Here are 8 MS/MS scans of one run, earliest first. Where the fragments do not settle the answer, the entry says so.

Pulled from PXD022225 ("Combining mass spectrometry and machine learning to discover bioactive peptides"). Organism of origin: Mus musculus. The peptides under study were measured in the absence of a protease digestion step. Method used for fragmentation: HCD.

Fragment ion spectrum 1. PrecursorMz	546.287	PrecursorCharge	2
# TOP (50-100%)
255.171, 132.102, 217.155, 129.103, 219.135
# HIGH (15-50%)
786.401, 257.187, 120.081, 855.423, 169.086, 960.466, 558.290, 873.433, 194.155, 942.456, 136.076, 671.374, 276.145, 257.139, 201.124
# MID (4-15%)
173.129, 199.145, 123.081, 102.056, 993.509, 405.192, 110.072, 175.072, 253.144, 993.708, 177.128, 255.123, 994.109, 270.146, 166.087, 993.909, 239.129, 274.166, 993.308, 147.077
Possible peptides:
1. KGLGSDLDSSL (confidence 99%)
Peak assignments:
132.102 y1
219.135 y2
786.401 b8
855.423 b9-H2O
960.466 b10
558.290 b6
873.433 b9
942.456 b10-H2O
671.374 b7
201.124 y2-H2O

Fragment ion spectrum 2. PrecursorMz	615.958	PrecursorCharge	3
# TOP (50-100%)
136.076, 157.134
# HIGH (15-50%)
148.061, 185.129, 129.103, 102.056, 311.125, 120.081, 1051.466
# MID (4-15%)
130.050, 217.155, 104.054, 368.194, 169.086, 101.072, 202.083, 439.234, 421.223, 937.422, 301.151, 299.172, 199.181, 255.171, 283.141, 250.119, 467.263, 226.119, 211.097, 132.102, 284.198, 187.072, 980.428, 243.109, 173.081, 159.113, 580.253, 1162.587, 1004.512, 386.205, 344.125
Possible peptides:
1. ALNSVAYERSAMQNYE (confidence 90%)
Peak assignments:
136.076 imm Y
157.134 a2
148.061 y1
185.129 b2
102.056 imm E
311.125 y2
130.050 y1-H2O
104.054 imm M
368.194 b4-H2O
101.072 imm Q
202.083 internal-NS
301.151 internal-NSV
299.172 b3
283.141 internal-NSV-H2O
467.263 b5-H2O
980.428 y8-H2O
243.109 internal-QN
1162.587 b11
1004.512 b9
386.205 b4

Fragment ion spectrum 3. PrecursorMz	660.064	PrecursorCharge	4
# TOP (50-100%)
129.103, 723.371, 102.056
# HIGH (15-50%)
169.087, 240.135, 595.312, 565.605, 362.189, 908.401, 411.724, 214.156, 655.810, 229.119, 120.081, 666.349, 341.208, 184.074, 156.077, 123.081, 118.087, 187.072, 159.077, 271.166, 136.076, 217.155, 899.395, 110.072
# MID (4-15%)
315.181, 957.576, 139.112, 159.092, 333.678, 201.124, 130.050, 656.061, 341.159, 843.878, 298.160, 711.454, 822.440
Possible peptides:
1. EKEEDVEAEERGDLGEVGAWRPH (confidence 90%)
Peak assignments:
723.371 y6
102.056 a1
240.135 b2-H2O
595.312 y4
362.189 y6++
908.401 b16++
411.724 y7++
655.810 parent-NH3++++
229.119 internal-VE
666.349 y5
156.077 y1
187.072 internal-GE
159.077 internal-GE-CO
899.395 b16-H2O++
110.072 imm H
159.092 imm W
333.678 y5++
201.124 internal-VE-CO
656.061 parent-NH3++++ isotope
843.878 b15++
298.160 y4++
822.440 y7

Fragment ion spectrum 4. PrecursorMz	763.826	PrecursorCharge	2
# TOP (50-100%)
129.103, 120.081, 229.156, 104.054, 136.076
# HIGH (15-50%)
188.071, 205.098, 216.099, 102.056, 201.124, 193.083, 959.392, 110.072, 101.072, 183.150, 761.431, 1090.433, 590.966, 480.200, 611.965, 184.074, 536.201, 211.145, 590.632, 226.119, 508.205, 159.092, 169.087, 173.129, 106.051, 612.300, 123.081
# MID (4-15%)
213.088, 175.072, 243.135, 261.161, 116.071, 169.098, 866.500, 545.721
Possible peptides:
1. SQNPDM[Oxidation]AAQMMLSS (confidence 90%)
Peak assignments:
104.054 imm M
216.099 b2
193.083 y2
959.392 b9
101.072 imm Q
1090.433 b10
106.051 y1
175.072 y2-H2O

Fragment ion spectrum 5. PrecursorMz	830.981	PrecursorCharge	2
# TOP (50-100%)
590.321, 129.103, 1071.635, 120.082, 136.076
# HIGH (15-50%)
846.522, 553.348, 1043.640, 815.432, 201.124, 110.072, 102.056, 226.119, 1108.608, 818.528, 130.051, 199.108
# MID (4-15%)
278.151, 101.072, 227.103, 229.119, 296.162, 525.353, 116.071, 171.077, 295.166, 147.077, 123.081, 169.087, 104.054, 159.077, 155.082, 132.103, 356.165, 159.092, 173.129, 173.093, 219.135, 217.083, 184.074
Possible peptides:
1. RLSPVPPVPGAPPTYI (confidence 90%)
Peak assignments:
590.321 y5
1071.635 b11
136.076 imm Y
846.522 b8
553.348 b5
1043.640 a11
815.432 y8
201.124 internal-LS
226.119 internal-PGA
1108.608 y11
818.528 a8
199.108 internal-PT
278.151 internal-PPT-H2O
296.162 internal-PPT
525.353 a5
295.166 y2
155.082 internal-PG
132.103 y1
173.129 internal-LS-CO

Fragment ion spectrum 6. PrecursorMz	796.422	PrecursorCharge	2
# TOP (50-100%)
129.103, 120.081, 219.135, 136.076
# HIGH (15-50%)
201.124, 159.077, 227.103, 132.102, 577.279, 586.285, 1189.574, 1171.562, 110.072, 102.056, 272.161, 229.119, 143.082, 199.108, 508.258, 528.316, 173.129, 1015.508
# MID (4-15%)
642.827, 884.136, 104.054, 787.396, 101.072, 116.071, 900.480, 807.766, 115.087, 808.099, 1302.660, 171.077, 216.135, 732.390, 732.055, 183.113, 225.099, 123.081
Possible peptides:
1. AASKGLGSDLDSSLASL (confidence 99%)
Peak assignments:
219.135 y2
201.124 y2-H2O
132.102 y1
586.285 b13-H2O++
1189.574 b13
1171.562 b13-H2O
272.161 y3-H2O
143.082 b2
508.258 b11++
528.316 b6
1015.508 b11
642.827 b14-H2O++
787.396 b9
900.480 b10
115.087 a2
1302.660 b14

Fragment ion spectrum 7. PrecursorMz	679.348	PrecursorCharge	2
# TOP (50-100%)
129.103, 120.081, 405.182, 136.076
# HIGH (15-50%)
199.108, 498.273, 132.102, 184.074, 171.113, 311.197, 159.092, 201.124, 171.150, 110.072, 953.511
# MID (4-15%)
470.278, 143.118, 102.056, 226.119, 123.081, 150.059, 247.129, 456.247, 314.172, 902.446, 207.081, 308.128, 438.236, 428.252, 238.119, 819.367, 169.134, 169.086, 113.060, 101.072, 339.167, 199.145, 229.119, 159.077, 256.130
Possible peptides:
1. APSTVPFGPVPTGM (confidence 90%)
Peak assignments:
120.081 imm F
405.182 y4
498.273 internal-PFGPV
953.511 b10
150.059 y1
456.247 b5
902.446 y9
207.081 y2
308.128 y3
438.236 b5-H2O
428.252 a5
238.119 b3-H2O
339.167 b4-H2O
256.130 b3

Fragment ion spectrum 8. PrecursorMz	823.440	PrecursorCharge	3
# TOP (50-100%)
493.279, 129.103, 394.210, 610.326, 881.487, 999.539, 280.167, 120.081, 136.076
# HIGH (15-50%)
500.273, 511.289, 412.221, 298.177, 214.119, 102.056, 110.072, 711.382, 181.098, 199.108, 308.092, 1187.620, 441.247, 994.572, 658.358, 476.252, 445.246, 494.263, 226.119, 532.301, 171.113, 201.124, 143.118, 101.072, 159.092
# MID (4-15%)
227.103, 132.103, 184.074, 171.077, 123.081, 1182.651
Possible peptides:
1. MPAHSPGALPPPHPSLGLTPQKTH (confidence 60%)
Peak assignments:
881.487 y8
280.167 internal-PSL-H2O
298.177 internal-PSL
110.072 imm H
711.382 y6
441.247 y8++
994.572 y9
658.358 y12++
226.119 internal-PGA
532.301 y10-H2O++
101.072 imm Q